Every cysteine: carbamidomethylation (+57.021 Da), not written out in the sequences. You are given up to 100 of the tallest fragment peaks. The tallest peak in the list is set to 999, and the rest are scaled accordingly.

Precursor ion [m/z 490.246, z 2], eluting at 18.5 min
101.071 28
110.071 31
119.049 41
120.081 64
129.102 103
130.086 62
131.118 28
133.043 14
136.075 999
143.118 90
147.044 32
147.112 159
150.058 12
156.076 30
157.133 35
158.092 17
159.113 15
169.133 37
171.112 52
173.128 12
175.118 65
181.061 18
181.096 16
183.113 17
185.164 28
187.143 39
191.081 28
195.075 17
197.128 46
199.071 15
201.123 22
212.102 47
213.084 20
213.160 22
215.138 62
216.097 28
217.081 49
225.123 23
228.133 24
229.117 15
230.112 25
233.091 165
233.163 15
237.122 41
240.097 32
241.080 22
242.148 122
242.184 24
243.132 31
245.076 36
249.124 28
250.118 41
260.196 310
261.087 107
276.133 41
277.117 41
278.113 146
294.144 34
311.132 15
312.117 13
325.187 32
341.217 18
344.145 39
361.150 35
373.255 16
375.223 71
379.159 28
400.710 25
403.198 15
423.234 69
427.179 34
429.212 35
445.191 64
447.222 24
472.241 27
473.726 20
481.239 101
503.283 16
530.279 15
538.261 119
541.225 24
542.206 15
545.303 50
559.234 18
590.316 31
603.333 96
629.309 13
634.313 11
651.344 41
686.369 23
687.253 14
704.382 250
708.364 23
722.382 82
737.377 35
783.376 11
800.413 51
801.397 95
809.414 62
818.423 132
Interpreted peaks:
538.26: y4
481.24: parent-H2O++
722.38: y6
423.23: y3
175.12: y1
120.08: imm(F)
651.34: y5
240.10: b2-H2O
101.07: a1
230.11: a2
241.08: b2-NH3
158.09: y1-NH3
311.13: b3-H2O
312.12: b3-NH3
634.31: y5-NH3
Assignment: QEAIDTFR
Posterior probability: 99%
PTMs: none | Calculated mass: 978.4771 Da | Share of listed intensity explained: 12% | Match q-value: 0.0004 | Observed mass: 978.477 Da

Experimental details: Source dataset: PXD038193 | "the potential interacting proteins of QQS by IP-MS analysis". The sample derives from Arabidopsis thaliana. Experimental condition: material: anthers; time: flower stage 12-15; genotype: wild type; extract: anti-FLAG immunoprecipitation. Digest: trypsin. Instrument and fragmentation method: LTQ, HCD.